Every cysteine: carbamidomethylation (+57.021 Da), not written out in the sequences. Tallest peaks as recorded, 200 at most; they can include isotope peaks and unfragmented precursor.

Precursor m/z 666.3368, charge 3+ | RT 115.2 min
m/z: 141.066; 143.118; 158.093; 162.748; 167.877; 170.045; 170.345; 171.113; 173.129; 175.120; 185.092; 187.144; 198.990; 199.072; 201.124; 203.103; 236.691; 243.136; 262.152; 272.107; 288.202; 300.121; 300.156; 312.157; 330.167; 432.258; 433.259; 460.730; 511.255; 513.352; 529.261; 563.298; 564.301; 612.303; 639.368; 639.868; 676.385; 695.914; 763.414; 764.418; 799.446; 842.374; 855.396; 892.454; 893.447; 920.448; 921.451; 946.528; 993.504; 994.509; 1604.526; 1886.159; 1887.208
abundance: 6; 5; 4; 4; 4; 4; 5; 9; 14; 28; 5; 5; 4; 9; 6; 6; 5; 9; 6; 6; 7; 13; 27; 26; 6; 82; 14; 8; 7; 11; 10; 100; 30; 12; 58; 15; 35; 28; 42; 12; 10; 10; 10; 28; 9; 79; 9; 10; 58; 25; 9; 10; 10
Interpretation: ESLAQTSSSITESLMGISR (0.99)
Modified residues: none
Elemental formula: C81H141N23O33S
Mass error: +5.1 ppm
Bond coverage: 10 of 18
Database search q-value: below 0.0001
Source protein: Vesicle transport protein SEC20 (Bnip1, Q6QD59)
Taxon: Mus musculus
Ion assignments:
m/z 143.118: int(GI-CO)
m/z 158.093: y1-NH3
m/z 171.113: int(GI)
m/z 173.129: int(SL-CO)
m/z 175.120: y1
m/z 199.072: b2-H2O
m/z 201.124: int(SL)
m/z 262.152: y2
m/z 312.157: b3-H2O
m/z 330.167: b3
m/z 432.258: y4
m/z 433.259: y4 13C
m/z 511.255: b5-H2O
m/z 529.261: b5
m/z 563.298: y5
m/z 564.301: y5 13C
m/z 612.303: b6-H2O
m/z 676.385: y6
m/z 763.414: y7
m/z 764.418: y7 13C
m/z 892.454: y8
m/z 993.504: y9
m/z 994.509: y9 13C

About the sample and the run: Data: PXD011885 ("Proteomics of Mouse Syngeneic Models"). Origin (species): Mus musculus. Sample conditions: strain: A20; tumor type: B cell lymphoma; extract: membrane-enriched fraction. enzyme=trypsin. How were the spectra acquired? On Q Exactive, using HCD.